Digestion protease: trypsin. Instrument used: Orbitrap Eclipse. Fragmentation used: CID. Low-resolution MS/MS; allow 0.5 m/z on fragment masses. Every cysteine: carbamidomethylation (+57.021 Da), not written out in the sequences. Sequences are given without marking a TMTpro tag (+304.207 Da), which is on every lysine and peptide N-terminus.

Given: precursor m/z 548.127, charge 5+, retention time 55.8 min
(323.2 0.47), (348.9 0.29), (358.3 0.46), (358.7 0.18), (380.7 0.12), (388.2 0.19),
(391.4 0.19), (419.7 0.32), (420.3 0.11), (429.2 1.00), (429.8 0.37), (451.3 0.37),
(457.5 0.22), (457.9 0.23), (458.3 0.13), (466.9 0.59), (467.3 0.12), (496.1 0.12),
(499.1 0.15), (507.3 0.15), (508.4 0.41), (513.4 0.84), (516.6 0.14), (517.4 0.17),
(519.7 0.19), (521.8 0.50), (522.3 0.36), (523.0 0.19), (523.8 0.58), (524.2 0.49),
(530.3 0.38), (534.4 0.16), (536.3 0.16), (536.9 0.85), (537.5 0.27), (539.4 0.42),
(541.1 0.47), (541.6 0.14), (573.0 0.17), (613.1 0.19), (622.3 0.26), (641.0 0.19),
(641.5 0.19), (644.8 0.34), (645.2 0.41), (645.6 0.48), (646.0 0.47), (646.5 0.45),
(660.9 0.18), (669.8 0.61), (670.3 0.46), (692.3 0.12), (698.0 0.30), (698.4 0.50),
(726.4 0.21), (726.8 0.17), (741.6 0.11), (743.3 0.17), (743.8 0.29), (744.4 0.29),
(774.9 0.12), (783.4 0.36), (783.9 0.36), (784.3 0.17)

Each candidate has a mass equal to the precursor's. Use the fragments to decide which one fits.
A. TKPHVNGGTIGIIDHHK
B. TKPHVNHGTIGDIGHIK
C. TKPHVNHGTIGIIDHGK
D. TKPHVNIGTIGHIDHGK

TKPHVNIGTIGHIDHGK (D). The b and y ions that match come to 13 for A, 13 for B, 18 for C and 21 for D.

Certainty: secure
Peak assignments:
y1	451.3
y2	508.4
b4++	536.9
y9++	641.5
y3	645.2
y10++	669.8
y11++	726.4
y12++	783.9